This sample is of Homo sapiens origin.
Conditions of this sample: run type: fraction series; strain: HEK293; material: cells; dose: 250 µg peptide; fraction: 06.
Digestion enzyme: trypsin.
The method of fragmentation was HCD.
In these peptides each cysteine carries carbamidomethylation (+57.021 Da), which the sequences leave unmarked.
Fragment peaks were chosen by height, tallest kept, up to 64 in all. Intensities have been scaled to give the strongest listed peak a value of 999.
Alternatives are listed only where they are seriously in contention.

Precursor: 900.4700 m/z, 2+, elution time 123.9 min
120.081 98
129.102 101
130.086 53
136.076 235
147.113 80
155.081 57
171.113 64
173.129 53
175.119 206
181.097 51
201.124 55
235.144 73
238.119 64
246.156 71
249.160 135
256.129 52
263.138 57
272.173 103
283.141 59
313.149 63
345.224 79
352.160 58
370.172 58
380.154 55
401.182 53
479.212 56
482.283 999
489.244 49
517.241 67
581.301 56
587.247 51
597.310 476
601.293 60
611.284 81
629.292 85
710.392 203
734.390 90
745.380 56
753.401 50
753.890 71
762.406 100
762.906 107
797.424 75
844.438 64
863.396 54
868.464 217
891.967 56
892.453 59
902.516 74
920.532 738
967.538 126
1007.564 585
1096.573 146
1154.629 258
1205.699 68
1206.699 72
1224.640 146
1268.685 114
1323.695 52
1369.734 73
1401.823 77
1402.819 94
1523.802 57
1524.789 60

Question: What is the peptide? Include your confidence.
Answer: {"LYGPTNFSPIIN(+0.98)HVAR": 0.99}

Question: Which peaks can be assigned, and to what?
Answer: Imm-F = 120.081, Imm-Y = 136.076, GP internal = 155.081, VA internal = 171.113, y_1 = 175.119, GPT-H2O internal = 238.119, y_2 = 246.156, a_2 = 249.160, GPT internal = 256.129, PTN internal = 313.149, y_3 = 345.224, N(+0.98)HV internal = 352.160, GPTN internal = 370.172, y_4 = 482.283, y_5 = 597.310, b_6-NH3 = 629.292, y_6 = 710.392, y_14-H2O 2+ = 753.401, y_14-NH3 2+ = 753.890, y_14 2+ = 762.406, y_14 2+ iso1 = 762.906, b_8-NH3 = 863.396, p-NH3 2+ = 891.967, y_8 = 920.532, y_9 = 1007.564, y_10 = 1154.629, y_11 = 1268.685, y_12 = 1369.734, y_14 = 1523.802

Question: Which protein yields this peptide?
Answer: Copine-3 (CPNE3, O75131), residues 391 to 406.

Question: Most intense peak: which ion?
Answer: m/z 482.283 is due to y_4, that is, the last 4 residues (HVAR), charge 1+.

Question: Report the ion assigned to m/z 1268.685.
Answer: m/z 1268.685: y_11, the last 11 residues (NFSPIINHVAR), charge 1+.